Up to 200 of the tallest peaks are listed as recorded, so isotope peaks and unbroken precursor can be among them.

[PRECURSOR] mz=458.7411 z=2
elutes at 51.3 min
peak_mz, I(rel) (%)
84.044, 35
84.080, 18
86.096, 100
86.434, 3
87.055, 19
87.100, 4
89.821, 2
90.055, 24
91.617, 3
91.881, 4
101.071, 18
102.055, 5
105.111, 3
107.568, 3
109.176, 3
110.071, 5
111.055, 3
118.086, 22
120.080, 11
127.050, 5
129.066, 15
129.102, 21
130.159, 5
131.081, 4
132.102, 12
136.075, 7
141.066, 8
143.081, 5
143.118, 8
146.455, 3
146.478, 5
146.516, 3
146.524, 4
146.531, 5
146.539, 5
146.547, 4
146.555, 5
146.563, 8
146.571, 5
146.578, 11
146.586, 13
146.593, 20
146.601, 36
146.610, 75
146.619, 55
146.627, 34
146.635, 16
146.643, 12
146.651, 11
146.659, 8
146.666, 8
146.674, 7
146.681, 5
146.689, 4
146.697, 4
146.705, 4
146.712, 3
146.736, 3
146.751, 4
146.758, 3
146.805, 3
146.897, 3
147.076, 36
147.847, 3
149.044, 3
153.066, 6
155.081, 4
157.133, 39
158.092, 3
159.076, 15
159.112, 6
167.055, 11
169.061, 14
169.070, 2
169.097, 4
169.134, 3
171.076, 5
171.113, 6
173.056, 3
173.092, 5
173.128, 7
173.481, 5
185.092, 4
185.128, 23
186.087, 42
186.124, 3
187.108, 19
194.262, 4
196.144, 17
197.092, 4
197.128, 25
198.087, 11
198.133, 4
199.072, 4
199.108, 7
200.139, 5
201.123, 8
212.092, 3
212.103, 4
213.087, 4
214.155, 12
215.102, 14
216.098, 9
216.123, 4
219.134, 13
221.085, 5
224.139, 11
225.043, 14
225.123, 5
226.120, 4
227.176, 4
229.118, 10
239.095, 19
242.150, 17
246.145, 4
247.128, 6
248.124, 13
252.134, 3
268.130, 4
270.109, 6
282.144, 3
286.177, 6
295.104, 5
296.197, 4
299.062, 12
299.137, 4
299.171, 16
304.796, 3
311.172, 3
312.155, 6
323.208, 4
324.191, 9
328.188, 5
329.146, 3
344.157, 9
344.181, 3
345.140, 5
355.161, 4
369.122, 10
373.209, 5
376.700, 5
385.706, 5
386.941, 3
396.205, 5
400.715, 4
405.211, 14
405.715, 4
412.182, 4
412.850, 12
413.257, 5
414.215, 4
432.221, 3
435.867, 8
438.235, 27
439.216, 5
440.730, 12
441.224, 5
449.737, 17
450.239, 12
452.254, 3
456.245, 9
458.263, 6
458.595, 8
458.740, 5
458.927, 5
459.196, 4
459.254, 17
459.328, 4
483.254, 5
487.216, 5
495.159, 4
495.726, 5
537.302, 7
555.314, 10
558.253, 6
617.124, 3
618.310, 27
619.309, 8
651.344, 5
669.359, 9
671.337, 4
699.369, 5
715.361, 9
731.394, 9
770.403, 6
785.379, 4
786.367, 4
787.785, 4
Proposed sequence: QLVDVNTGA (0.99)
Formula: C38H65N11O15 | Calculated monoisotopic mass: 915.4662 Da | Precursor mass error: +1.6 ppm | Explained intensity: 26% | Cleavages seen: 6 of 8 | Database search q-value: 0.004 | Organism: Homo sapiens | Observed mass: 915.468 Da | Stretches of unproven order: Q1-L2, V3-D4
Fragment matches:
mz,ion
90.055,y1 +A
147.076,y2 +G
248.124,y3 +T
242.150,b2 +QL
456.245,b4 +VD
555.314,b5 +V
669.359,b6 +N
770.403,b7 +T
129.066,y2-H2O
344.157,y4-H2O
345.140,y4-NH3
558.253,y6-H2O
224.139,b2-H2O
225.123,b2-NH3
323.208,b3-H2O
324.191,b3-NH3
438.235,b4-H2O
439.216,b4-NH3
537.302,b5-H2O
651.344,b6-H2O
101.071,a1
214.155,a2
449.737,parent-H2O 2+
458.740,parent 2+
328.188,internal LVD
329.146,internal DVN
84.044,Imm-Q-NH3
86.096,Imm-L/I
87.055,Imm-N
87.100,Imm-L/I 13C
450.239,parent-H2O 2+ 13C

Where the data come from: Organism of origin: Homo sapiens. Conditions of this sample: run type: fraction series; strain: SK-N-MC expressing HLA-A*02:01; material: cells; health: Ewing sarcoma; treatment: interferon gamma; dose: 100 IU/mL; time: 24 h; extract: HLA class I peptides (bb7.2 immunoprecipitation); fraction: 3. No digest: the peptides were measured without adding a protease. Fragmentation was carried out by HCD, with Orbitrap Fusion as the instrument.